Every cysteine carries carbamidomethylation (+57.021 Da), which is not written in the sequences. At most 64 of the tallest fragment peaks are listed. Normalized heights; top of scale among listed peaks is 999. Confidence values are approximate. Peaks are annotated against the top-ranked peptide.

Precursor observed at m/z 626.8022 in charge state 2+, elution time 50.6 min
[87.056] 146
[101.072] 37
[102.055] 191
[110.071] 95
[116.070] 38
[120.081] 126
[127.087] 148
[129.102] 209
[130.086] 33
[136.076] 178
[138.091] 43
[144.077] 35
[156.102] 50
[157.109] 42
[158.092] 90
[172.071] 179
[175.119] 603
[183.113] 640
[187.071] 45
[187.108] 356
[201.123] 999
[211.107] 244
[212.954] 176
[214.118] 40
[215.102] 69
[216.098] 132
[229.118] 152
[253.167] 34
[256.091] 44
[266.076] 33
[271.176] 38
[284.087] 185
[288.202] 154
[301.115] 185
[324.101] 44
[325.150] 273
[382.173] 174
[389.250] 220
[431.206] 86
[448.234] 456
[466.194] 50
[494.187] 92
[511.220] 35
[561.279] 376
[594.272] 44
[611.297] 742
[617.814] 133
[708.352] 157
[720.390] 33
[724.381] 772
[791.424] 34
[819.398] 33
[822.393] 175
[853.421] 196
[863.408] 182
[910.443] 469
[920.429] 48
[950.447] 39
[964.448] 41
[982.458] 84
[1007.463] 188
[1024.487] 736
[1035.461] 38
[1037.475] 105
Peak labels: N immonium (87.056) | a1+ (102.055) | Y immonium (136.076) | internal NG-CO (144.077) | y1-H2O+ (157.109) | y1-NH3+ (158.092) | internal NG (172.071) | y1+ (175.119) | internal GE (187.071) | a2+ (201.123) | b2-H2O+ (211.107) | internal VN (214.118) | b2+ (229.118) | y2-NH3+ (271.176) | y2+ (288.202) | internal NGE (301.115) | internal YC (324.101) | b3-H2O+ (325.150) | b4-H2O+ (382.173) | y3-NH3+ (431.206) | y3+ (448.234) | y4-NH3+ (594.272) | y4+ (611.297) | y5+ (724.381) | y6+ (853.421) | y7+ (910.443) | y8-NH3+ (1007.463) | y8+ (1024.487)
Ranking:
* EVNGELYCLR, firm
Mods: only the fixed ones | Monoisotopic mass: 1251.5918 Da | Error: -1.5 ppm | Matched intensity: 63% | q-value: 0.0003 | Organism: Dreissena polymorpha
Another precursor seems to contribute: RLYWEDTLR (2+, m/z 626.33): y3+ (389.250) | y6+ (819.398) | b6+ (863.408) | b7+ (964.448) | y7+ (982.458)

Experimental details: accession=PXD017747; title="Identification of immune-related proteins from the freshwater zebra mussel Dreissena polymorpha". Organism(s): Dreissena polymorpha. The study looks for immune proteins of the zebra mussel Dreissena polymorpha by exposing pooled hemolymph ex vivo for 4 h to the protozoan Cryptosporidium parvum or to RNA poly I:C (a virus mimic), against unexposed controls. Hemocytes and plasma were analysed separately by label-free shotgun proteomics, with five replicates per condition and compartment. Digested with trypsin. Measured on Q Exactive HF.